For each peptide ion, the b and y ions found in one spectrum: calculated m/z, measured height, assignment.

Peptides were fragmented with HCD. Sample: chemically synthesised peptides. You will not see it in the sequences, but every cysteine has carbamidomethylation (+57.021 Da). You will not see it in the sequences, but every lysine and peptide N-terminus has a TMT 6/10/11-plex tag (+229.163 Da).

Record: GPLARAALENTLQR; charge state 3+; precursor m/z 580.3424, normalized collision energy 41
(175.119 9999) = y1
(287.192 2199) = b1
(303.178 900) = y2
(362.737 1500) = b5^2
(384.244 600) = b2
(398.256 300) = b6^2
(416.262 700) = y3
(433.774 600) = b7^2
(490.316 1800) = b8^2
(497.328 3798) = b3
(517.309 800) = y4
(554.837 3798) = b9^2
(568.366 1899) = b4
(611.859 4299) = b10^2
(631.352 2700) = y5
(662.383 2300) = b11^2
(718.925 600) = b12^2
(726.918 600) = y13^2
(760.395 1999) = y6
(782.954 1100) = b13^2
(873.479 1400) = y7
(944.516 1400) = y8
(1015.553 1500) = y9

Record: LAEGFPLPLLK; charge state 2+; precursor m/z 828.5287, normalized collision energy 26
(343.254 3200) = b1
(376.276 3401) = y1
(414.291 2099) = b2
(489.360 1400) = y2
(543.334 4299) = b3
(600.355 1700) = b4
(657.405 200) = y10^2
(699.497 5097) = y4
(747.424 9701) = b5
(812.581 500) = y5
(844.477 300) = b6
(909.633 9999) = y6
(957.561 3701) = b7
(1056.702 800) = y7
(1113.723 3401) = y8
(1167.698 1000) = b9
(1242.766 1300) = y9
(1280.782 1600) = b10
(1313.803 2099) = y10

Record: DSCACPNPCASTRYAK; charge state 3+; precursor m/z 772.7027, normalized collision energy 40
(345.197 6000) = b1
(376.276 8100) = y1
(432.229 2900) = b2
(447.313 3701) = y2
(513.301 1300) = y7^2
(592.260 7001) = b3
(610.376 4399) = y3
(641.842 3501) = y9^2
(663.297 9101) = b4
(747.390 3601) = y11^2
(823.328 9999) = b5
(827.406 1300) = y12^2
(862.924 1000) = y13^2
(920.380 800) = b6
(954.557 1100) = y6
(986.455 2199) = y15^2
(1025.594 900) = y7
(1034.423 5200) = b7
(1185.625 1100) = y8
(1282.677 5000) = y9
(1396.720 1600) = y10
(1493.773 2600) = y11

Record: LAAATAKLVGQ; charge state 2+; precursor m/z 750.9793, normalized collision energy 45
(147.076 400) = y1
(204.098 800) = y2
(343.254 9999) = b1
(414.291 7997) = b2
(485.328 6000) = b3
(543.358 3501) = b7^2
(556.366 3899) = b4
(599.900 800) = b8^2
(649.434 200) = b9^2
(657.413 2800) = b5
(728.450 1700) = b6
(773.508 600) = y5
(844.545 300) = y6
(945.593 300) = y7
(1087.667 100) = y9
(1158.704 200) = y10

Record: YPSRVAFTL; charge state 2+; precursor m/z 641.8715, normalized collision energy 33
(132.102 600) = y1
(233.150 4199) = y2
(367.213 2500) = b4^2
(380.218 400) = y3
(393.234 9999) = b1
(416.748 500) = b5^2
(452.266 1200) = b6^2
(490.286 100) = b2
(525.800 1700) = b7^2
(576.324 2900) = b8^2
(733.419 100) = b4
(793.457 200) = y7
(890.509 5698) = y8
(903.525 100) = b6
(1050.593 200) = b7

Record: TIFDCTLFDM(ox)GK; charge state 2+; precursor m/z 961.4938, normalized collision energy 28
(331.218 7299) = b1
(433.297 4499) = y2
(444.302 9398) = b2
(580.333 9501) = y3
(591.370 4399) = b3
(695.360 1999) = y4
(706.397 3300) = b4
(866.428 3000) = b5
(967.476 2600) = b6
(1056.560 2800) = y7
(1080.560 3401) = b7
(1227.628 3200) = b8
(1331.617 3300) = y9
(1342.655 9999) = b9
(1478.686 2600) = y10

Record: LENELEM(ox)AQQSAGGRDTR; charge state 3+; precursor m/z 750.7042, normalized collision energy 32
(175.119 500) = y1
(276.167 9999) = y2
(343.254 300) = b1
(366.691 100) = y7^2
(410.207 100) = y8^2
(472.297 400) = b2
(474.236 100) = y9^2
(573.784 300) = y11^2
(586.340 200) = b3
(647.302 300) = y12^2
(715.382 1200) = b4
(732.375 100) = y7
(768.365 100) = y14^2
(828.466 600) = b5
(889.908 100) = y16^2
(930.460 300) = b15^2
(947.465 200) = y9
(954.429 200) = y17^2
(957.509 1100) = b6
(987.973 3000) = b16^2
(1038.497 100) = b17^2